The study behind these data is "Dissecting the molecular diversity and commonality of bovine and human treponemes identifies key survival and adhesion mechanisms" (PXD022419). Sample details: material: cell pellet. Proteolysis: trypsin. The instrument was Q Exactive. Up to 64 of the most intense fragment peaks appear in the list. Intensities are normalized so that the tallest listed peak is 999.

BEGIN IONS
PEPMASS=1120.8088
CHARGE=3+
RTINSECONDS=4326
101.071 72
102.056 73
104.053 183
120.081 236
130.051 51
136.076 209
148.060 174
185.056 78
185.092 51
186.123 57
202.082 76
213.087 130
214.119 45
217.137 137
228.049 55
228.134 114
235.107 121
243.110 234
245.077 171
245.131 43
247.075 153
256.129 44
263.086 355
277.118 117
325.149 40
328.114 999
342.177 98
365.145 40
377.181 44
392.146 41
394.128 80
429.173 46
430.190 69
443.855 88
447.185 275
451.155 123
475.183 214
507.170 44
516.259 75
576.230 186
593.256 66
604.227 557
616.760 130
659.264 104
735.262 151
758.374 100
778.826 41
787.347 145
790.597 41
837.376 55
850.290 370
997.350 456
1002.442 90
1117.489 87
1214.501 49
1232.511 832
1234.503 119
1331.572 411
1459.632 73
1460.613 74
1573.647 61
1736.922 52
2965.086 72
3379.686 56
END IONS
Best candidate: MIDRIEEDDDVQNVYSNIDVPDDFEMDE
Match probability: 0.90
Mods: none
Molecular formula: C140H210N34O58S2
Calculated monoisotopic mass: 3359.3970 Da
Precursor error: +2.3 ppm
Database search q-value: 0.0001
Precursor neutral mass: 3359.405 Da
Order not fixed by the main ion series: M1-I2, D3-R4, I5-E6, E7-D8, V14-V20, P21-E25
Labelled peaks: 148.060 is y1; 263.086 is y2; 394.128 is y3; 997.350 is y8; 245.131 is b2; 516.259 is b4; 758.374 is b6; 1002.442 is b8; 1117.489 is b9; 1232.511 is b10; 616.760 is b10^2; 1331.572 is b11; 1459.632 is b12; 787.347 is b13^2; 130.051 is y1-H2O; 245.077 is y2-H2O; 1214.501 is b10-H2O; 778.826 is b13-NH3^2; 217.137 is a2; 185.092 is PD-CO internal; 186.123 is NV-CO internal; 202.082 is SN internal; 213.087 is PD internal; 214.119 is NV internal; 228.134 is VQ internal; 243.110 is QN internal; 247.075 is MD internal; 277.118 is FE internal; 328.114 is PDD internal; 342.177 is VQN internal; 365.145 is YSN internal; 377.181 is NVY internal; 392.146 is DFE internal; 430.190 is SNID internal; 475.183 is PDDF internal; 507.170 is DDFE internal; 604.227 is PDDFE internal; 735.262 is PDDFEM internal; 101.071 is imm(Q); 102.056 is imm(E); 104.053 is imm(M); 120.081 is imm(F); 136.076 is imm(Y)